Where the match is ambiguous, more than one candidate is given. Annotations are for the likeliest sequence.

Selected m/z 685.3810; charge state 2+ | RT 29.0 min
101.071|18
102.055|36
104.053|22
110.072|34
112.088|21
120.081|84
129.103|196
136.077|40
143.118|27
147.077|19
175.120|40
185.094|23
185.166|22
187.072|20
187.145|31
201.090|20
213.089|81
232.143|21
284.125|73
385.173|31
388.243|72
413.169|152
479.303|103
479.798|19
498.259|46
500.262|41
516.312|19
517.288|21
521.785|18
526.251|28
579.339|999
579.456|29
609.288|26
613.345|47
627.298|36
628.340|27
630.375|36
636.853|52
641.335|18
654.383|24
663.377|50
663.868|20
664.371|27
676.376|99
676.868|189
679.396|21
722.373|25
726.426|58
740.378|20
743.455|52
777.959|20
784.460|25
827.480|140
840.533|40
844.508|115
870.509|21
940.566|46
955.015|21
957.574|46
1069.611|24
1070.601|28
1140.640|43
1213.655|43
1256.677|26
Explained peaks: y1 +R = 175.12; y2 +G = 232.14; y3 +R = 388.24; y4 +E = 517.29; y5 +I = 630.38; y6 +I = 743.46; y7 +T = 844.51; y8 +I = 957.57; y8(2+) = 479.30; y10(2+) +AE = 579.34; y11(2+) +D = 636.85; b2 +PD = 213.09; b3 +A = 284.13; b4 +E = 413.17; b5 +I = 526.25; b6 +T = 627.30; b7 +I = 740.38; y4-NH3 = 500.26; y5-NH3 = 613.35; y6-NH3 = 726.43; y7-NH3 = 827.48; y8-NH3 = 940.57; y9-NH3 = 1069.61; y10-NH3 = 1140.64; y11-NH3(2+) = 628.34; b6-H2O = 609.29; b7-H2O = 722.37; a2 = 185.09; a4 = 385.17; a5 = 498.26; p-H2O(2+) = 676.38; p-NH3(2+) = 676.87; int DA = 187.07; immonium E = 102.06; immonium R-NH3 = 112.09
Best hit: PDAEITIIERGR [99%]
Modified residues: none
Calculated monoisotopic mass: 1368.7361 Da
Precursor error: +8.3 ppm
Matched intensity: 75%
Bond coverage: 11 of 11
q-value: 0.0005
Termini: one end was not made by the enzyme
Stretches of unproven order: none

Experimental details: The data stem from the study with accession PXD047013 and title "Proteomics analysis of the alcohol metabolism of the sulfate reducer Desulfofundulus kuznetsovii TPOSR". Material from Desulfofundulus sp. TPOSR was analysed. Experimental condition: strain: TPOSR (DSM 110707); genome: GCF_011393055.1; material: cells; treatment: methanol (20 mM) as electron donor; time: mid-exponential phase. The digesting enzyme was trypsin. Spectra were acquired by HCD fragmentation; the instrument was Orbitrap Exploris 480.